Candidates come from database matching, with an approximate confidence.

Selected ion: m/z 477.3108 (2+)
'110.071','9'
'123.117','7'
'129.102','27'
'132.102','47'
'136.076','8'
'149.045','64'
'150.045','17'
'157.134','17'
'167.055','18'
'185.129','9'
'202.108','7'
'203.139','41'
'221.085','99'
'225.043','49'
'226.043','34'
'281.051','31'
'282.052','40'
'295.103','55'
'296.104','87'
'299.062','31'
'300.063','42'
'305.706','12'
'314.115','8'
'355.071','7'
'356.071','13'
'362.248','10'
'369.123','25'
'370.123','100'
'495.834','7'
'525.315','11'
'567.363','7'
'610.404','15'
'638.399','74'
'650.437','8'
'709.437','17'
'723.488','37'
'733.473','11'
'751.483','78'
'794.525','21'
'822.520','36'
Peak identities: 132.10 = y1, 185.13 = y2-H2O, 203.14 = y2, 525.32 = b5, 610.40 = a6, 638.40 = b6, 723.49 = a7, 733.47 = b7-H2O, 751.48 = b7, 794.53 = a8, 822.52 = b8
Rank 1: SRPLALLAL [tentative, 50%] or APRSLLLAL [doubtful, 30%]
Different peptides fit this precursor.
Measured neutral mass: 952.607 Da

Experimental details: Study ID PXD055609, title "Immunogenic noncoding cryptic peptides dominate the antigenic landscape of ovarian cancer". The material is from Homo sapiens. Sample details: clinical group: metastatic ovarian cancer; extract: HLA class I immunopeptidome. No protease was added before measurement. Acquired on Orbitrap Eclipse with HCD.